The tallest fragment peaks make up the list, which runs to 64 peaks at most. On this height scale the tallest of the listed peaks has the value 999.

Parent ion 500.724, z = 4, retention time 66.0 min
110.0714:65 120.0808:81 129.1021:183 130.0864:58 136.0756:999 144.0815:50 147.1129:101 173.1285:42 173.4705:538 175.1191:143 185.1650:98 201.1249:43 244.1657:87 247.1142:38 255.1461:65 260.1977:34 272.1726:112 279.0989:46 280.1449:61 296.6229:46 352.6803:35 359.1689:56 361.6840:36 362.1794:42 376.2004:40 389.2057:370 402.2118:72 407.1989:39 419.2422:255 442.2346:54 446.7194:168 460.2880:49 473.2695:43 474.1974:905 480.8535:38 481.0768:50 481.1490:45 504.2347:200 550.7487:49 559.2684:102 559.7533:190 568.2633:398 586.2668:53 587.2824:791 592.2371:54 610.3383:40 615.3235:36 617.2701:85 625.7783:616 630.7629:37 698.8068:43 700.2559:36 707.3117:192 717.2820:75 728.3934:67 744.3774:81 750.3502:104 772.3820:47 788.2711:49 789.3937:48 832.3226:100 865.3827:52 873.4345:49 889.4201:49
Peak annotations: y1 +R at 175.12 | y2 +P at 272.17 | y3 +F at 419.24 | y6²⁺ +SRD at 389.21 | y7²⁺ +D at 446.72 | y8²⁺ +D at 504.23 | y9²⁺ +Q at 568.26 | y10²⁺ +D at 625.78 | y11²⁺ +Y at 707.31 | b3 +SRD at 359.17 | b4 +D at 474.20 | b5 +L at 587.28 | b6 +Y at 750.35 | b7 +D at 865.38 | y2-NH3 at 255.15 | y3-NH3 at 402.21 | y9-NH3²⁺ at 559.75 | y10-NH3²⁺ at 617.27 | internal YD at 279.10 | immonium F at 120.08 | immonium Y at 136.08
Putative peptide: SRDDLYDQDDSRDFPR (confidence 99%)
Calculated monoisotopic mass: 1998.8668 Da
Bond coverage: 11 of 15
Protein match: Lipolysis-stimulated lipoprotein receptor (LSR, Q86X29)
Location: 530-545
Taxon: Homo sapiens

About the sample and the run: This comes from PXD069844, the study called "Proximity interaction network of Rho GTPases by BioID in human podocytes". Source species: Homo sapiens. Sample details: material: immortalized podocytes, streptavidin pulldown; treatment: BioID bait Cdc42; genotype: wild type. Proteolysis was carried out with trypsin. Spectra were acquired on Orbitrap Fusion.